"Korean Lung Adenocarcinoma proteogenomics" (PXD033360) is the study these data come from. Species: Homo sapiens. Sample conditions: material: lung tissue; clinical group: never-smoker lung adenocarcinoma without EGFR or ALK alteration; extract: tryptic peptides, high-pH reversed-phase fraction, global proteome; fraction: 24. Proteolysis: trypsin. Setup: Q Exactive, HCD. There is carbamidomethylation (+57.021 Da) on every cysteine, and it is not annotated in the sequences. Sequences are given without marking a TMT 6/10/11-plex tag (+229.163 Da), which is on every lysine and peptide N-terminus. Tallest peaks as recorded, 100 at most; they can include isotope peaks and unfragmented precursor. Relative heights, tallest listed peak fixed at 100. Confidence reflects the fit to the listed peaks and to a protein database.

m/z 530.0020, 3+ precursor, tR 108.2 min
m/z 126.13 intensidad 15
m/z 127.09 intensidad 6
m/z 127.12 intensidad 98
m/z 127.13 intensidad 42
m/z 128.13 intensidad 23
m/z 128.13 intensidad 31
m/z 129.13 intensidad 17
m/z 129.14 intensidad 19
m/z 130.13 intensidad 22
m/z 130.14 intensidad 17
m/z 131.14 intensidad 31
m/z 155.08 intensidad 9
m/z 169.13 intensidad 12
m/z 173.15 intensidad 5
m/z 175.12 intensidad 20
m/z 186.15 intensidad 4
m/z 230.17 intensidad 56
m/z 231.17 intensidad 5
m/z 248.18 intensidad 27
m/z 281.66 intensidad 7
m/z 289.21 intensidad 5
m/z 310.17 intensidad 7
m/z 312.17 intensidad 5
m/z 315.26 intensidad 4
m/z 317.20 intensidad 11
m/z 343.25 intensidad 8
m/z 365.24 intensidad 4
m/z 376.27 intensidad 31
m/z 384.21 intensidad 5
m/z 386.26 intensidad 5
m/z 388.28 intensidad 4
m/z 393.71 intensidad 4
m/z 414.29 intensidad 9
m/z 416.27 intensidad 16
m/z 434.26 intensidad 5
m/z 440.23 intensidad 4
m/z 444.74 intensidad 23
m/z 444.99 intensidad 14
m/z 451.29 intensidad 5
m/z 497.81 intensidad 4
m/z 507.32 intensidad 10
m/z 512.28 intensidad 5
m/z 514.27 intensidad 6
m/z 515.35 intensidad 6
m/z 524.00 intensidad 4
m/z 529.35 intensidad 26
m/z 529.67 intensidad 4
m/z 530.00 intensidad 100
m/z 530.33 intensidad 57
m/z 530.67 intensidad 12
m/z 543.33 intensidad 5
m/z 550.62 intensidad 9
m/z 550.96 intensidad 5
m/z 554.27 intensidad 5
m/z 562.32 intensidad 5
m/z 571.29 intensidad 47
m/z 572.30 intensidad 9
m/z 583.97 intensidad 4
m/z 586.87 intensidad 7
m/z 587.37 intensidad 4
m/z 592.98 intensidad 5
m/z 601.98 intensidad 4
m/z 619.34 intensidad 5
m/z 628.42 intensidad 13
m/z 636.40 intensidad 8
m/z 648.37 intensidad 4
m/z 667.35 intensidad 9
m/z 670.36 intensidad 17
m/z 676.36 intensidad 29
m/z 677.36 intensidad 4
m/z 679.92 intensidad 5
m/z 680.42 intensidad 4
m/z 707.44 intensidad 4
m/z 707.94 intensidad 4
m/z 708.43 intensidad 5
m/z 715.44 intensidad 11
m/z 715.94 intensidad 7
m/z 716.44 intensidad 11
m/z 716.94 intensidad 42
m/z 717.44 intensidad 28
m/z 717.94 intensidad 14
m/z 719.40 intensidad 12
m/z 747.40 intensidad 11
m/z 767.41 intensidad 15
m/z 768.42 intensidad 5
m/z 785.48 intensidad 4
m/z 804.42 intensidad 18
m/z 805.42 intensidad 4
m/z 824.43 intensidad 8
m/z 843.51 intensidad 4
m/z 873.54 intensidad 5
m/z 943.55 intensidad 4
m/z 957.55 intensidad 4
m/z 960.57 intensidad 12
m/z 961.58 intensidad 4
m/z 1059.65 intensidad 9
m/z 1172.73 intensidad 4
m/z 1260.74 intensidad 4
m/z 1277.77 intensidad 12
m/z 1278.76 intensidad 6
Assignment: SVLVSAGNVKR
ID confidence: secure, 99%
Formula: C64[13C]8H128N18[15N]2O19; Error: -2.0 ppm; Precursor neutral mass: 1586.984 Da
Matched peaks:
| m/z | ion |
|---|---|
| 126.13 | reporter ion |
| 127.12 | reporter ion |
| 127.13 | reporter ion |
| 128.13 | reporter ion |
| 128.13 | reporter ion |
| 129.13 | reporter ion |
| 129.14 | reporter ion |
| 130.13 | reporter ion |
| 130.14 | reporter ion |
| 131.14 | reporter ion |
| 175.12 | y1 |
| 230.17 | cleaved tag |
| 231.17 | cleaved tag 13C |
| 289.21 | a1 |
| 317.20 | b1 |
| 388.28 | a2 |
| 416.27 | b2 |
| 515.35 | y2-NH3 |
| 524.00 | precursor-H2O+++ |
| 530.00 | precursor+++ |
| 530.33 | precursor+++ 13C |
| 530.67 | precursor+++ 13C2 |
| 586.87 | y9++ |
| 587.37 | y9++ 13C |
| 628.42 | b4 |
| 636.40 | y10++ |
| 707.44 | b10++ |
| 707.94 | b10++ 13C |
| 785.48 | y5-NH3 |
| 843.51 | b7 |
| 873.54 | y6 |
| 943.55 | y7-NH3 |
| 957.55 | b8 |
| 960.57 | y7 |
| 961.58 | y7 13C |
| 1059.65 | y8 |
| 1172.73 | y9 |